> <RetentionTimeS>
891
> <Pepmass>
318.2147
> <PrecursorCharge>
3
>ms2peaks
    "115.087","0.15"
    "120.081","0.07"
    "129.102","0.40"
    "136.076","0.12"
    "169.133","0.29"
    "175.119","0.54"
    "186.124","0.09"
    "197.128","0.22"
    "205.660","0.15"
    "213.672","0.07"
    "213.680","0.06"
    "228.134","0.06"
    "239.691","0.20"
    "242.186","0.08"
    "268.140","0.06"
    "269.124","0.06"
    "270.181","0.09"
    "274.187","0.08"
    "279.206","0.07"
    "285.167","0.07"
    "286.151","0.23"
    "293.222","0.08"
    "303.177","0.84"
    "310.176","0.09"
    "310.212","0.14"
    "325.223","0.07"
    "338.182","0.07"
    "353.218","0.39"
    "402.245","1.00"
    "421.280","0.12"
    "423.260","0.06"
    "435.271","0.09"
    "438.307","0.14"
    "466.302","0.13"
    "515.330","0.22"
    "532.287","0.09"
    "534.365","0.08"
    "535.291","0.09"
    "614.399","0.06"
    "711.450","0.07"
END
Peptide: LKPVLVQR
Est. probability: 98%
Alternatives: n/a
Modifications: none
Chemical formula: C44H81N13O10
Calculated mass: 951.6229 Da
Error: -0.7 ppm
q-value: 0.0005
Observed mass: 951.622 Da
Residues the ladder does not order: L1-K2
Assigned peaks: 169.133 int PV-CO, 175.119 y1, 197.128 int PV, 228.134 int VQ, 242.186 b2, 285.167 y2-H2O, 286.151 y2-NH3, 303.177 y2, 310.212 int PVL, 325.223 int KPV, 402.245 y3, 421.280 b4-NH3, 438.307 b4, 515.330 y4, 534.365 b5-NH3, 614.399 y5, 711.450 y6

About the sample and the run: The sample derives from Legionella pneumophila. The protease used was trypsin. The spectra come from Q Exactive, and fragmentation was by HCD.